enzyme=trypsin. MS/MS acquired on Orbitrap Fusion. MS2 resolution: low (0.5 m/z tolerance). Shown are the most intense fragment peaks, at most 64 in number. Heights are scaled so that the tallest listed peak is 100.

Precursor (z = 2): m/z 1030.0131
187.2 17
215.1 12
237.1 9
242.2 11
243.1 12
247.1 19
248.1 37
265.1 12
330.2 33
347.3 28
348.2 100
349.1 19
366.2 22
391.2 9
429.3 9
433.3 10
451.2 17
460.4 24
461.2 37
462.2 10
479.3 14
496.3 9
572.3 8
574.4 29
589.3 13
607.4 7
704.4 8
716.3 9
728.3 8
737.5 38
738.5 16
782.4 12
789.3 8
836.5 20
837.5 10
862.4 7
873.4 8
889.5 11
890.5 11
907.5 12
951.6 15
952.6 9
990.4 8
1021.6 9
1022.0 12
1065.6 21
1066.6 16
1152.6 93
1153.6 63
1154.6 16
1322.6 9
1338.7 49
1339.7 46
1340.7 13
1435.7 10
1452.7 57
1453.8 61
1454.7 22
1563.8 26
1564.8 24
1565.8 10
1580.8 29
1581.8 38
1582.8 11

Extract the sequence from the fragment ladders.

The precursor, m/z 1030.0131 with charge state 2+, has neutral mass 2058.012 Da.

Starting from water plus a proton (19.018), the y series reads from the C-terminus:
y2 248.1: +229.1 = possibly D + N, or K/Q + T (order not shown)
y3 347.3: +99.2 = V
y4 460.4: +113.1 = L/I
y5 574.4: +114.0 = N
y6 737.5: +163.1 = Y
y7 836.5: +99.0 = V
y8 951.6: +115.1 = D
y9 1065.6: +114.0 = N
y10 1152.6: +87.0 = S
y11 1338.7: +186.1 = W
y12 1452.7: +114.0 = N
y13 1580.8: +128.1 = K/Q
End of the y ladder to MH+: 478.2 = a gap, left open

Reading the b ions from the N-terminus, with a proton (1.007) as the start:
b2 265.1: +264.1 = possibly T + Y (order not shown)
b3 366.2: +101.1 = T
b4 479.3: +113.1 = L/I
b5 607.4: +128.1 = K/Q
b7 907.5: +300.1 = possibly H + Y, or N + W (order not shown)
b(n) 1322.6: +415.1 = a gap, left open

Reading, N- to C-terminus: {264.1}TL(K/Q)NWSNDVYNLV{229.1} (unresolved stretches are given as masses). L = Leu or Ile.

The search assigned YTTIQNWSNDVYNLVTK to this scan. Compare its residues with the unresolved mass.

The gap of 264.1 is YT, calculated 264.111.
The gap of 229.1 is TK, calculated 229.143.
Total: 2058.006 Da calculated, 2058.012 Da from the precursor.

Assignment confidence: near certain
Fragment ions: 237.1 = a2, 247.1 = b2-H2O, 248.1 = y2, 265.1 = b2, 330.2 = y3-NH3, 347.3 = y3, 348.2 = b3-H2O, 366.2 = b3, 451.2 = a4, 460.4 = y4, 461.2 = b4-H2O, 462.2 = b4-H2O M+1, 479.3 = b4, 574.4 = y5, 589.3 = b5-H2O, 607.4 = b5, 704.4 = b6-NH3, 737.5 = y6, 738.5 = y6 M+1, 836.5 = y7, 837.5 = y7 M+1, 889.5 = b7-H2O, 890.5 = b7-NH3, 907.5 = b7, 951.6 = y8, 952.6 = y8 M+1, 1065.6 = y9, 1066.6 = y9 M+1, 1152.6 = y10, 1153.6 = y10 M+1, 1322.6 = b11, 1338.7 = y11, 1339.7 = y11 M+1, 1435.7 = y12-NH3, 1452.7 = y12, 1453.8 = y12 M+1, 1563.8 = y13-NH3, 1564.8 = y13-NH3 M+1, 1580.8 = y13, 1581.8 = b13-H2O, 1582.8 = b13-H2O M+1